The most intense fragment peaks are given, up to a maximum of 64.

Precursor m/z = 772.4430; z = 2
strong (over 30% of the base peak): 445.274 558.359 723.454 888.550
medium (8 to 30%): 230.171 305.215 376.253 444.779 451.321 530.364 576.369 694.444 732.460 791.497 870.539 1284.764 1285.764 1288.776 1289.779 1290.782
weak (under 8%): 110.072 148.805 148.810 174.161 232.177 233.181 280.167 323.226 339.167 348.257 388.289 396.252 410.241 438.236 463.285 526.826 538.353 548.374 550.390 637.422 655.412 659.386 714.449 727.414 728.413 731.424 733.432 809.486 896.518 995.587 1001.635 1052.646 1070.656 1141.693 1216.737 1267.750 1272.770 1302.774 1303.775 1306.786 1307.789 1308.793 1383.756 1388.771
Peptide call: [+304.2071]-AS[+79.9663]LPPGSVK[+304.2071] (0.99)
Mods: a TMTpro tag on the N-terminus, phosphorylation on S2 and a TMTpro tag on K9
Calculated mass: 1542.8668 Da
Precursor mass error: +3.0 ppm
Backbone bonds with an ion: 8 of 8
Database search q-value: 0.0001
Source protein: Dedicator of cytokinesis protein 3 (Dock3, Q8CIQ7)
Organism: Mus musculus
Observed mass: 1542.871 Da
Assigned peaks: 305.215 is tag ion; 339.167 is internal PPGS; 348.257 is a(1); 376.253 is b(1); 396.252 is y(5)²⁺; 438.236 is internal PPGSV; 444.779 is y(6)²⁺; 445.274 is b(2)-H3PO4; 451.321 is y(1); 550.390 is y(2); 558.359 is b(3)-H3PO4; 637.422 is y(3); 655.412 is b(4)-H3PO4; 694.444 is y(4); 723.454 is parent-H3PO4²⁺; 791.497 is y(5); 809.486 is b(6)-H3PO4; 870.539 is y(6)-H2O; 888.550 is y(6); 896.518 is b(7)-H3PO4; 995.587 is b(8)-H3PO4; 1001.635 is y(7); 1070.656 is y(8)-H3PO4

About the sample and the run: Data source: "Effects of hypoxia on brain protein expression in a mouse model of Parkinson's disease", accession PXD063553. Organism of origin: Mus musculus. Recorded for this sample: strain: C57BL/6J; material: substantia nigra; extract: phosphopeptide enrichment (Fe-NTA); method: TMTpro multiplex, Orbitrap LC-MS/MS; mixed conditions: alpha-synuclein monomer or preformed fibril injection, normoxia (21% oxygen) or hypoxia (11% oxygen). The digestion used trypsin. Fragment ions were generated by HCD.